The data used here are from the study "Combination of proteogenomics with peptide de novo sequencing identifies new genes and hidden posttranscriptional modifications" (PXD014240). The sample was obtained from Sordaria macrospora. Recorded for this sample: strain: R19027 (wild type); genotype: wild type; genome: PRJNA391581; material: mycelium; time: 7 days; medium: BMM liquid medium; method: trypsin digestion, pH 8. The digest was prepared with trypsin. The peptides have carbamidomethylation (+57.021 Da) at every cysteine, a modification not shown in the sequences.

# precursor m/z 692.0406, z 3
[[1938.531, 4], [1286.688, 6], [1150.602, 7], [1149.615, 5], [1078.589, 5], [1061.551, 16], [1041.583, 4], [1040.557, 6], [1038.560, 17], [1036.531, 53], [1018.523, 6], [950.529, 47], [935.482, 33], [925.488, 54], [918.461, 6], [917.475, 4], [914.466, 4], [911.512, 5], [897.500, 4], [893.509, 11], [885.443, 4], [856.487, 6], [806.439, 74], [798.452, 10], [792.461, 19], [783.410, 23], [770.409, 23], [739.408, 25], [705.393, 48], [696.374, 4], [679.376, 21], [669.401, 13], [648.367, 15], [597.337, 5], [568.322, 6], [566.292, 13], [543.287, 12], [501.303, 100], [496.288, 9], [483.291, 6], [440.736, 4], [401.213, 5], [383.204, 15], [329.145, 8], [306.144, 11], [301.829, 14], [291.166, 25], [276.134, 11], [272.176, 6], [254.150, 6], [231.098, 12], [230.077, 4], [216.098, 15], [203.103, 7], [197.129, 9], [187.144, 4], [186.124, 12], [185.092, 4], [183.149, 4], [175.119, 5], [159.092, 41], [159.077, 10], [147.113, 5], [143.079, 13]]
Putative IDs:
- AASQGKPVWITETGFPLSGK [99%]
Modifications: none
Theoretical neutral mass: 2073.0895 Da
Precursor error: +5.0 ppm
Backbone bonds with an ion: 12 of 19
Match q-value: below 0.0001
Protein match: Probable glucan endo-1,3-beta-glucosidase eglC (SMACR_00971, A0A8S8ZLF7)
Taxon: Sordaria macrospora
Peak labels: 501.303 is y5 | 806.439 is y8 | 925.488 is b9 | 1036.531 is y10 | 705.393 is y7 | 159.092 is imm W | 935.482 is y9 | 291.166 is y3 | 739.408 is b8 | 648.367 is y6 | 216.098 is internal SQ | 143.079 is b2 | 543.287 is b6 | 231.098 is internal TE | 186.124 is y2-H2O | 197.129 is internal PV | 496.288 is internal PVWI | 203.103 is internal TE-CO | 483.291 is y5-H2O | 918.461 is y9-NH3 | 1018.523 is y10-H2O | 597.337 is internal PVWIT | 147.113 is y1 | 1149.615 is y11 | 401.213 is internal SQGK | 917.475 is y9-H2O
Probably mixed in: TGFQGTIISNFAK [z=2] - 159.077 is b2 | 306.144 is b3 | 566.292 is y5 | 679.376 is y6 | 792.461 is y7 | 893.509 is y8 | 950.529 is y9 | 1078.589 is y10